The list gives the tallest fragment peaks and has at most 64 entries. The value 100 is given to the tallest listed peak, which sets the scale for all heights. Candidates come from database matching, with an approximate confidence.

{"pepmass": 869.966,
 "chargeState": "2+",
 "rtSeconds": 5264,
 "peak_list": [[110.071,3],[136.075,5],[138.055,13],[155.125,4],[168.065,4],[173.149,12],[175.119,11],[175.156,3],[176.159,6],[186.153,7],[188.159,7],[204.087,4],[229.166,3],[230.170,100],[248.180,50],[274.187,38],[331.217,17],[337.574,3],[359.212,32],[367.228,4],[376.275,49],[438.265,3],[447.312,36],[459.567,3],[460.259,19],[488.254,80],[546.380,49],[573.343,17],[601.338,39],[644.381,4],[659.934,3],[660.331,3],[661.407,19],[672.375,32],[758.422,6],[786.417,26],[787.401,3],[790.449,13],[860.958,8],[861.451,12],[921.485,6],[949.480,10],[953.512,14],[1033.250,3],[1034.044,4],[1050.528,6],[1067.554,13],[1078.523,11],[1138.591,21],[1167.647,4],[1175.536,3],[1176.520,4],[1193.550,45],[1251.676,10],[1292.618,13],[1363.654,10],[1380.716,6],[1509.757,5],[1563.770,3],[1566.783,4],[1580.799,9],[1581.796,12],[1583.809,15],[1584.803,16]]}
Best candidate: [TMT6plex]-EEIANYEDVAK[TMT6plex], near certain
Modifications: a TMT 6/10/11-plex tag on the N-terminus and a TMT 6/10/11-plex tag on K11 | Formula: C71[13C]8H125N15[15N]2O26 | Monoisotopic mass: 1737.9191 Da | Matched intensity: 74% | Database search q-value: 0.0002 | Order taken from the database: none
Labelled peaks: immonium Y at 136.08, intact tag at 230.17, a1 at 331.22, b1 at 359.21, y1 at 376.28, y2 at 447.31, a2 at 460.26, b2 at 488.25, y3 at 546.38, a3 at 573.34, b3 at 601.34, y4-17 at 644.38, y4 at 661.41, b4 at 672.38, a5 at 758.42, b5 at 786.42, y5 at 790.45, prec-18^2+ at 860.96, prec-17^2+ at 861.45, a6 at 921.49, b6 at 949.48, y6 at 953.51, y7-17 at 1050.53, y7 at 1067.55, b7 at 1078.52, y8 at 1138.59, b8-18 at 1175.54, b8-17 at 1176.52, b8 at 1193.55, y9 at 1251.68, b9 at 1292.62, b10 at 1363.65, y10 at 1380.72

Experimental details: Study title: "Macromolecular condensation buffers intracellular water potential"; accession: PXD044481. The sample derives from Mus musculus. The digesting enzyme was trypsin. Tandem mass spectra were obtained on Q Exactive by means of HCD fragmentation.